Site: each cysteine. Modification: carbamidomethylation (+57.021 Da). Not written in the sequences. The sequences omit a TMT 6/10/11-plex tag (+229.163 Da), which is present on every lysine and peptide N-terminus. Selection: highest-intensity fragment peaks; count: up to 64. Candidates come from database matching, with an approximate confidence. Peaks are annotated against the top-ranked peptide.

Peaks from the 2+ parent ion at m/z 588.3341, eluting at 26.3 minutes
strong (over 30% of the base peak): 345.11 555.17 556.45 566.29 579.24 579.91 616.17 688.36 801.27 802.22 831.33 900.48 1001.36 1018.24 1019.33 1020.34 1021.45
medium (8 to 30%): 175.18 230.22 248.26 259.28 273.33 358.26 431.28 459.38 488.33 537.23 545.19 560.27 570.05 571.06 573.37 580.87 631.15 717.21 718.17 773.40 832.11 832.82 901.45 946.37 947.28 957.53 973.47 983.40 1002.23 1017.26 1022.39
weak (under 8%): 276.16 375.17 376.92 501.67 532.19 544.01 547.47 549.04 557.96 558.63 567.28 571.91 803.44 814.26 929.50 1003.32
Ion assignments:
y1: 175.18
y2: 276.16
y3: 375.17
y4: 488.33
y5: 545.19
y5++: 273.33
y6: 616.17
y7: 717.21
y8: 831.33
b1: 345.11
b3: 560.27
b4: 631.15
b5: 688.36
b6: 801.27
b7: 900.48
b8: 1001.36
y8-NH3: 814.26
b8-H2O: 983.40
a2: 431.28
a3: 532.19
p-H2O++: 579.24
b6 13C: 802.22
b7 13C: 901.45
b8 13C: 1002.23
Candidates:
  DNTAGIVTR (99%)
Elemental formula: C46[13C]4H87N14[15N]O17
Intensity explained: 46%
Backbone bonds with an ion: 8 of 8
Protein's organism: Mus musculus
Measured neutral mass: 1174.654 Da

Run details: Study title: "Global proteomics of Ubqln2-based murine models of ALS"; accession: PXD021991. The study's record names Homo sapiens and Mus musculus. Experimental condition: material: hippocampus; tmt channels: Ubqln2 knockout and wild type littermates mixed; method: TMT10-plex SPS-MS3, Orbitrap Fusion; fraction: 8. The proteins had been digested by trypsin. Which fragmentation method? CID. Low-resolution MS/MS; allow 0.5 m/z on fragment masses.